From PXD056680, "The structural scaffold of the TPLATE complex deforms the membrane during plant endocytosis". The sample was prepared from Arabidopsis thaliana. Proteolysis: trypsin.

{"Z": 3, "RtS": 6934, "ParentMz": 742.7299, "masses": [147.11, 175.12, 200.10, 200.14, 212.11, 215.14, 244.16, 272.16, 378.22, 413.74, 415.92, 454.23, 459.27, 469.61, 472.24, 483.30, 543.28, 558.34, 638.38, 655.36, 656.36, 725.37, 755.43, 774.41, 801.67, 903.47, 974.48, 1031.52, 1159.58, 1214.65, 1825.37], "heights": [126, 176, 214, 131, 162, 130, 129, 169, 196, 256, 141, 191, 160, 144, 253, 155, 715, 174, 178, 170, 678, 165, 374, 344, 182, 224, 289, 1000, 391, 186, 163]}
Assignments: 175.12 y1, 459.27 y4, 558.34 y5, 774.41 y7, 903.47 y8, 974.48 y9, 1031.52 y10, 1159.58 y11, 472.24 b4, 543.28 b5, 656.36 b6, 755.43 b7, 454.23 b4-H2O, 272.16 a2, 200.10 internal AQ
Proposed peptide: [Carbamidomethyl]-LETAAIVAQLQGAESEVNGLR
Confidence in the match: medium, 70%
Neutral mass: 2225.168 Da